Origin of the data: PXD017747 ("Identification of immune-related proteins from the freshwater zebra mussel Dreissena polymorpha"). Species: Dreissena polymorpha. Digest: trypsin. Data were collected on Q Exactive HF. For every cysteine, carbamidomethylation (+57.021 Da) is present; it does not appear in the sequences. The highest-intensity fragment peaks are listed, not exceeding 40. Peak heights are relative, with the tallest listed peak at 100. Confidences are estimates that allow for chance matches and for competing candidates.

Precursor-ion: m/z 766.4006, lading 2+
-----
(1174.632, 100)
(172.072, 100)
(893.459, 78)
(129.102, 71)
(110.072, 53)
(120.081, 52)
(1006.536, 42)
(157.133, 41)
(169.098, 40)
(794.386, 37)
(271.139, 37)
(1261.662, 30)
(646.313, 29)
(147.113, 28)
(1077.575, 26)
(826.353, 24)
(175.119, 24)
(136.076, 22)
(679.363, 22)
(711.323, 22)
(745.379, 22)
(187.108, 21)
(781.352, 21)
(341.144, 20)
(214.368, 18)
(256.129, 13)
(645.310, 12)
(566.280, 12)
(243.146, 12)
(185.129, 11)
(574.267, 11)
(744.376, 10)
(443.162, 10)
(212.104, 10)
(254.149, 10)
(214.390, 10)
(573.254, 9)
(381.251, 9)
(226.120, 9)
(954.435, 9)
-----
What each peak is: 147.11 [y1 +K], 566.28 [y6], 679.36 [y7 +L], 794.39 [y8 +D], 893.46 [y9 +V], 1006.54 [y10 +I], 1077.58 [y11 +A], 1174.63 [y12 +P], 1261.66 [y13 +S], 172.07 [b2 +GN], 271.14 [b3 +V], 129.10 [y1-H2O], 341.14 [b4-NH3], 243.15 [a3], 157.13 [internal-AI-CO], 169.10 [internal-PA], 185.13 [internal-AI], 187.11 [internal-VS], 256.13 [internal-SPA], 381.25 [internal-PAIV]
Proposed peptide: GNVSPAIVDLSSSSAK
Confidence in the match: 0.99
Other candidates: n/a
Modified residues: none | Bonds covered: 10 of 15 | Measured neutral mass: 1530.787 Da